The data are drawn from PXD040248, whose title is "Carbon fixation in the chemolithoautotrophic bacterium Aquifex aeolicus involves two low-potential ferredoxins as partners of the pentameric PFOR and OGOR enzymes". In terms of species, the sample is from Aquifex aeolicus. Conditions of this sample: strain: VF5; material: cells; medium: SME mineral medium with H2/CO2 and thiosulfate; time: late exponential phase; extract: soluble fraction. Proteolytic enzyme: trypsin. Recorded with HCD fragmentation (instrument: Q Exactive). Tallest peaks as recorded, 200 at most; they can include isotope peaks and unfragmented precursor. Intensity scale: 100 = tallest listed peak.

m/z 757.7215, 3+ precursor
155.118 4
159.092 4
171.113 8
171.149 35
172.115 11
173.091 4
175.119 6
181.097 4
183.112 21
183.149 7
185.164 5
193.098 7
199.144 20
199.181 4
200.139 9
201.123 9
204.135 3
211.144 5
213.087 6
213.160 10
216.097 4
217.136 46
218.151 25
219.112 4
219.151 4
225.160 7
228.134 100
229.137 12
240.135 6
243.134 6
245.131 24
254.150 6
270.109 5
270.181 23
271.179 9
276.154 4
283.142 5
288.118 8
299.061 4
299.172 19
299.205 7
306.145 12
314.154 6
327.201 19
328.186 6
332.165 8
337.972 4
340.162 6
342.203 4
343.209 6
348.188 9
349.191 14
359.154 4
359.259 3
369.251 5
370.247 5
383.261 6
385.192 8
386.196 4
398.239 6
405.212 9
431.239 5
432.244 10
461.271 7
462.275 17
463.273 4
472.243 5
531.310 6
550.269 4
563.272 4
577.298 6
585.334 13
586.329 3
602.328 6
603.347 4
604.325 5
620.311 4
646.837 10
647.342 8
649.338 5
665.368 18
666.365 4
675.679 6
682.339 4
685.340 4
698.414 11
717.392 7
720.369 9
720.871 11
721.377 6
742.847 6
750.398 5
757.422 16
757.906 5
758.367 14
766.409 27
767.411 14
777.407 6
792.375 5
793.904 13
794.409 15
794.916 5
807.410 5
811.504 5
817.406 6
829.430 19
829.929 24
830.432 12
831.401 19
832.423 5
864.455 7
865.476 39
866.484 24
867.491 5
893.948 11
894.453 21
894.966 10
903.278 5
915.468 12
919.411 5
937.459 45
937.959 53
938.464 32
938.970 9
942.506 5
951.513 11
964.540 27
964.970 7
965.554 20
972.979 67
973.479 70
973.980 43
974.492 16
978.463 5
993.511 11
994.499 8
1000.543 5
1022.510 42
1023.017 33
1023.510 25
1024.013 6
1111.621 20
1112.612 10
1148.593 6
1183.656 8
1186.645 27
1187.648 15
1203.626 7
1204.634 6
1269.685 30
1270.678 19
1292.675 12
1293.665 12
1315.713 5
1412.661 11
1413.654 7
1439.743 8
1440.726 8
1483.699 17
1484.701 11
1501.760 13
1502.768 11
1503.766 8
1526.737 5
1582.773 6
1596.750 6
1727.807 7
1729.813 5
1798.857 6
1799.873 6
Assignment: GAVVASEAFFPFRDSIDIMAK
Probability correct: 99%
Monoisotopic mass: 2270.1405 Da; From protein: Bifunctional purine biosynthesis protein PurH (purH, O67775); Taxon: Aquifex aeolicus; Measured neutral mass: 2270.143 Da; Residues the ladder does not order: G1-V3, P11-D14, S15-I16, A20-K21
Fragment matches: 200.14 a3, 201.12 y2-NH3, 218.15 y2, 228.13 b3, 229.14 b3 isotope, 270.11 int. ASE-H2O, 288.12 int. ASE, 299.21 a4, 327.20 b4, 332.17 y3-NH3, 342.20 int. IDI, 349.19 y3, 359.15 int. ASEA, 370.25 a5, 398.24 b5, 462.28 y4, 577.30 y5, 646.84 y11++, 647.34 y11++ isotope, 685.34 b8, 720.37 y12++, 720.87 y12++ isotope, 721.38 y12++ 2nd isotope, 777.41 y7, 793.90 y13++, 794.41 y13++ isotope, 794.92 y13++ 2nd isotope, 829.43 y14++, 829.93 y14++ isotope, 830.43 y14++ 2nd isotope, 832.42 b9, 893.95 y15++, 894.45 y15++ isotope, 937.46 y16++, 937.96 y16++ isotope, 938.46 y16++ 2nd isotope, 938.97 y16++ 3rd isotope, 972.98 y17++, 973.48 y17++ isotope, 973.98 y17++ 2nd isotope, 1022.51 y18++, 1023.02 y18++ isotope, 1023.51 y18++ 2nd isotope, 1024.01 y18++ 3rd isotope, 1292.68 y11, 1439.74 y12
Further peaks fit a co-eluting peptide: VGIVLGTKPSNPLEFWVGVEK [z=3] - 270.18 b3, 276.15 y2, 369.25 b4, 432.24 y4, 531.31 y5, 717.39 y6, 864.46 y7, 1501.76 y13